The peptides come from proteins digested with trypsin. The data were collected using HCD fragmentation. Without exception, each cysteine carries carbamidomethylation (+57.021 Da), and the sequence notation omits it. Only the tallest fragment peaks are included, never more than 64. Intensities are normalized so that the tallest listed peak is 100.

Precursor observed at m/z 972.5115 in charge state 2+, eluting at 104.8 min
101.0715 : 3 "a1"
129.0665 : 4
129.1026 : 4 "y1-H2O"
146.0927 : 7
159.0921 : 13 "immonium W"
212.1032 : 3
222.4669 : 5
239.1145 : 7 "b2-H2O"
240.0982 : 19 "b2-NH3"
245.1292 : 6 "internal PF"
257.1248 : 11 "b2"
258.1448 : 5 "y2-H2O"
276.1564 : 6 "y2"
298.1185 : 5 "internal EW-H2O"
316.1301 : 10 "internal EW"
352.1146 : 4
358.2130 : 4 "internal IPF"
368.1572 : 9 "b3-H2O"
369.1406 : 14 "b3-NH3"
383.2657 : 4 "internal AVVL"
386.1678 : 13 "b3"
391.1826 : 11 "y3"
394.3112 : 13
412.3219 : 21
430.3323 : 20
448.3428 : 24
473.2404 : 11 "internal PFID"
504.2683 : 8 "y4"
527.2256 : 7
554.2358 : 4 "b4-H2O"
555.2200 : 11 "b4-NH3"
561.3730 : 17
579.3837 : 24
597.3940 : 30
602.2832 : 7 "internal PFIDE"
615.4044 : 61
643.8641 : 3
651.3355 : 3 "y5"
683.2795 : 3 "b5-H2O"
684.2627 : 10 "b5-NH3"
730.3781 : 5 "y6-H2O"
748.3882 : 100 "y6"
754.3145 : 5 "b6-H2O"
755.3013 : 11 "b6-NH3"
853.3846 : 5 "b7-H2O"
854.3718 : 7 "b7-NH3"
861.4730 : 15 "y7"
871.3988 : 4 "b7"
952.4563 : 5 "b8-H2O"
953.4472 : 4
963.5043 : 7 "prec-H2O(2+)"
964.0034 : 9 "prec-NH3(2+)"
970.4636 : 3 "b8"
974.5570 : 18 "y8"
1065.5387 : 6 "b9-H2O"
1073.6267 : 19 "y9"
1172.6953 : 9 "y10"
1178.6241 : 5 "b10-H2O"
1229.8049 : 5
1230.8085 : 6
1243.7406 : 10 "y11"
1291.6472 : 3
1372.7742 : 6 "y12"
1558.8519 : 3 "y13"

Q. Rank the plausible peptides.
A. QQEWEAVVLIPFIDEK
Probability: 99%

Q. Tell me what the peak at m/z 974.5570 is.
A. The identity of the m/z 974.5570 peak is y8: the last 8 residues (LIPFIDEK), charge 1+.